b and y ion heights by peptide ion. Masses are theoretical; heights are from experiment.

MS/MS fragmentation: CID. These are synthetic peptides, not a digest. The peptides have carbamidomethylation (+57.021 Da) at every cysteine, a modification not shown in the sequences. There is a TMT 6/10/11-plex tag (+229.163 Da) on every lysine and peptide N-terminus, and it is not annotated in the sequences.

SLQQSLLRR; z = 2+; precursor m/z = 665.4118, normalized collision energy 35
317.202; 5 (b(1))
331.220; 2 (y(2))
430.286; 7 (b(2))
444.304; 3 (y(3))
450.772; 1 (y(7)++)
507.314; 3 (y(8)++)
557.388; 2 (y(4))
558.345; 14 (b(3))
578.356; 47 (b(8)++)
644.420; 56 (y(5))
686.403; 12 (b(4))
772.479; 4 (y(6))
773.435; 9 (b(5))
886.520; 15 (b(6))
900.537; 2 (y(7))
999.604; 20 (b(7))
1013.621; 2 (y(8))
1155.705; 100 (b(8))

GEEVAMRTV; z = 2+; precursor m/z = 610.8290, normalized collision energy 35
219.134; 3 (y(2))
287.192; 4 (b(1))
375.235; 3 (y(3))
416.234; 21 (b(2))
501.766; 100 (b(7)++)
506.276; 5 (y(4))
545.277; 42 (b(3))
552.289; 23 (b(8)++)
577.313; 12 (y(5))
644.345; 33 (b(4))
676.381; 34 (y(6))
715.382; 57 (b(5))
805.424; 22 (y(7))
846.423; 29 (b(6))
934.466; 4 (y(8))

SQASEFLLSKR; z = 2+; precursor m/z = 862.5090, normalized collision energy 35
317.202; 14 (b(1))
423.292; 1 (y(5)++)
445.261; 29 (b(2))
496.826; 5 (y(6)++)
516.298; 17 (b(3))
532.377; 11 (y(2))
561.348; 2 (y(7)++)
603.330; 19 (b(4))
604.864; 9 (y(8)++)
619.409; 33 (y(3))
640.382; 6 (y(9)++)
704.411; 26 (y(10)++)
732.373; 73 (b(5))
775.453; 33 (b(10)++)
845.577; 49 (y(5))
879.441; 21 (b(6))
992.525; 100 (b(7))
1105.609; 36 (b(8))
1121.688; 16 (y(7))
1192.641; 13 (b(9))
1208.720; 36 (y(8))
1279.757; 29 (y(9))
1407.816; 21 (y(10))
1549.899; 41 (b(10))

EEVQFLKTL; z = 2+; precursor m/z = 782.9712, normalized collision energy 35
359.213; 16 (b(1))
488.255; 41 (b(2))
587.324; 23 (b(3))
590.407; 29 (y(3))
603.868; 2 (y(8)++)
666.900; 100 (b(7)++)
703.492; 34 (y(4))
715.382; 31 (b(4))
717.424; 54 (b(8)++)
850.560; 30 (y(5))
862.451; 26 (b(5))
975.535; 25 (b(6))
978.619; 31 (y(6))
1077.687; 32 (y(7))
1206.729; 20 (y(8))

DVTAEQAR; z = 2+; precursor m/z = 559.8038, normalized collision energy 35
175.119; 16 (y(1))
246.156; 4 (y(2))
345.197; 46 (b(1))
374.215; 55 (y(3))
444.266; 25 (b(2))
503.257; 10 (y(4))
545.313; 44 (b(3))
574.294; 13 (y(5))
616.350; 63 (b(4))
675.342; 36 (y(6))
745.393; 100 (b(5))
774.410; 69 (y(7))
873.452; 47 (b(6))
944.489; 31 (b(7))

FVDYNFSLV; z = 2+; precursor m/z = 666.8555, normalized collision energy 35
231.170; 25 (y(2))
868.440; 50 (b(5))
1015.509; 75 (b(6))
1102.541; 100 (b(7))